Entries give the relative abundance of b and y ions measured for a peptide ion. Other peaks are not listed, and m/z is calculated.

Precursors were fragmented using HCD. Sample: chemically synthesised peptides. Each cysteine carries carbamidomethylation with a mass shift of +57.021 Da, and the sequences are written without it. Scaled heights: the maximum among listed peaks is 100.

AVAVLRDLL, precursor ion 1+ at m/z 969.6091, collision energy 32
171.113 23 b2
242.150 74 b3
341.218 69 b4
454.302 22 b5
516.314 20 y4
610.404 50 b6
629.398 18 y5
725.430 100 b7
728.466 9 y6
799.504 6 y7
838.515 27 b8

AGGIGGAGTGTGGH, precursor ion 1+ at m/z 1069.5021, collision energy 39
129.066 4 b2
156.077 100 y1
186.087 11 b3
213.098 37 y2
270.120 45 y3
299.171 2 b4
356.193 1 b5
371.167 26 y4
428.189 30 y5
529.237 13 y6
586.258 17 y7
657.295 5 y8
714.317 4 y9
771.338 7 y10
884.422 1 y11

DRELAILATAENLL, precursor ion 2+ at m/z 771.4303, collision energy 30
132.102 8 y1
245.186 37 y2
272.135 4 b2
359.229 8 y3
401.178 5 b3
406.237 26 b7(2+)
441.756 31 b8(2+)
488.271 3 y4
492.280 30 b9(2+)
514.262 13 b4
527.798 7 b10(2+)
559.309 3 y5
585.299 35 b5
592.320 10 b11(2+)
649.341 7 b12(2+)
660.356 4 y6
698.383 100 b6
705.883 78 b13(2+)
731.393 2 y7
811.467 82 b7
844.477 2 y8
882.504 83 b8
983.552 41 b9
1054.589 35 b10
1183.632 45 b11
1297.675 60 b12
1410.759 3 b13

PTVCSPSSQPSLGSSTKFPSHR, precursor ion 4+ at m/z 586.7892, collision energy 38
175.119 73 y1
199.108 33 b2
298.176 16 b3
458.207 30 b4
496.263 100 y4
523.773 15 y9(2+)
545.239 33 b5
552.283 35 y10(2+)
568.288 15 y16(3+)
608.825 33 y11(2+)
643.331 76 y5
652.341 38 y12(2+)
700.868 68 y13(2+)
771.426 30 y6
959.506 29 y8
1046.538 23 y9
1103.559 39 y10
1216.643 12 y11

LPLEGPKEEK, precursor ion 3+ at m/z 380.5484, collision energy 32
147.113 19 y1
211.144 38 b2
276.155 16 y2
315.676 2 y5(2+)
344.187 13 y6(2+)
405.198 5 y3
408.709 9 y7(2+)
465.251 41 y8(2+)
513.777 100 y9(2+)
533.293 4 y4
630.346 12 y5
687.367 43 y6
816.410 43 y7
929.494 28 y8

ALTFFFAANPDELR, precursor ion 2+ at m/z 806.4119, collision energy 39
175.119 68 y1
185.128 100 b2
286.176 77 b3
288.203 88 y2
417.246 94 y3
433.245 6 b4
443.225 2 y8(2+)
532.273 5 y4
580.313 2 b5
629.325 58 y5
743.368 33 y6
798.419 1 b7
814.405 59 y7
885.442 81 y8
1032.511 98 y9
1179.579 61 y10
1326.648 18 y11
1427.695 8 y12
1437.705 1 b13

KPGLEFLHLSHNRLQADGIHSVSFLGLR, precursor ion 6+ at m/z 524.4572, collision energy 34
144.605 1 y2(2+)
173.116 1 y3(2+)
175.119 21 y1
226.155 4 b2
229.658 3 y4(2+)
283.176 1 b3
288.203 8 y2
308.176 1 b8(3+)
345.224 100 y3
396.261 2 b4
439.758 1 y8(2+)
458.309 19 y4
461.761 6 b8(2+)
508.288 3 y9(2+)
510.616 1 b13(3+)
518.303 2 b9(2+)
548.311 1 b14(3+)
561.819 1 b10(2+)
590.332 1 y16(3+)
590.997 1 b15(3+)
593.341 1 y11(2+)
605.377 3 y5
628.346 2 y17(3+)
630.348 1 b11(2+)
650.854 1 y12(2+)
653.018 2 b17(3+)
672.025 7 b18(3+)
672.372 11 b6
692.409 11 y6
703.043 1 y19(3+)
709.720 5 b19(3+)
740.738 1 y20(3+)
755.406 2 b20(3+)
784.417 1 b21(3+)
785.456 3 b7
791.477 2 y7
846.451 1 b23(3+)
878.509 2 y8
1007.534 4 b18(2+)
1064.077 3 b19(2+)

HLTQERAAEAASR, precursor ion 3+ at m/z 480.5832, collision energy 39
175.119 15 y1
251.150 32 b2
262.151 3 y2
333.188 4 y3
352.198 1 b3
383.204 2 b6(2+)
404.225 16 y4
416.225 9 y8(2+)
454.241 2 b8(2+)
480.257 2 b4
480.746 6 y9(2+)
518.762 5 b9(2+)
533.268 7 y5
544.776 8 y10(2+)
554.281 4 b10(2+)
595.300 100 y11(2+)
604.305 12 y6
651.842 91 y12(2+)
675.342 14 y7

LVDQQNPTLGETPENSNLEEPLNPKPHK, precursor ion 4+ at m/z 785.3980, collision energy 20
147.113 1 y1
213.160 10 b2
328.187 2 b3
381.224 2 y3
456.245 3 b4
465.780 3 y8(2+)
530.301 1 y9(2+)
584.304 8 b5
594.822 1 y10(2+)
606.372 3 y5
614.983 40 y16(3+)
648.666 13 y17(3+)
651.364 2 y11(2+)
698.347 24 b6
708.386 2 y12(2+)
710.687 3 y19(3+)
748.382 5 y20(3+)
751.902 4 y13(2+)
795.400 1 b7
808.923 5 y14(2+)
814.415 17 y22(3+)
852.429 3 y23(3+)
873.444 4 y15(2+)
896.447 12 b8
921.971 100 y16(2+)
930.552 2 y8
972.495 21 y17(2+)
976.144 3 y26(3+)
1009.531 11 b9
1037.016 10 y18(2+)
1065.527 46 y19(2+)
1122.069 14 y20(2+)
1195.595 5 b11
1221.119 1 y22(2+)
1296.643 5 b12

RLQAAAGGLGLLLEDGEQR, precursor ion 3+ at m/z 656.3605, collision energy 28
175.119 12 y1
303.178 12 y2
363.206 4 b8(2+)
419.748 15 b9(2+)
423.701 9 y7(2+)
448.259 42 b10(2+)
469.288 4 b4
480.243 9 y8(2+)
489.242 22 y4
504.801 42 b11(2+)
561.343 18 b12(2+)
604.269 40 y5
650.349 20 y12(2+)
725.405 34 b8
733.311 81 y6
838.489 17 b9
846.395 100 y7
849.444 17 y17(2+)
895.511 93 b10
959.479 40 y8
1008.595 59 b11
1121.679 20 b12
1129.585 9 y10

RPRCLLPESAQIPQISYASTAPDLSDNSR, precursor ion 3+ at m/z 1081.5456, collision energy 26
175.119 14 y1
254.161 21 b2
376.194 84 y3
398.734 8 b6(2+)
491.221 10 y4
511.782 36 b8(2+)
654.846 41 b11(2+)
691.337 100 y6
711.388 81 b12(2+)
759.914 9 b13(2+)
823.943 22 b14(2+)
880.485 23 b15(2+)
903.417 44 y8
911.434 17 y17(2+)
974.454 21 y9
1005.533 17 b17(2+)
1041.052 14 b18(2+)
1067.524 39 y20(2+)
1084.568 13 b19(2+)
1135.092 11 b20(2+)
1162.533 26 y11
1170.610 18 b21(2+)
1233.571 19 y12
1276.650 90 b23(2+)
1376.708 11 b25(2+)
1396.634 11 y13
1421.768 19 b12
1434.221 54 b26(2+)
1483.666 17 y14
1495.238 14 y27(2+)
1543.764 9 y28(2+)
1596.750 8 y15
1821.861 30 y17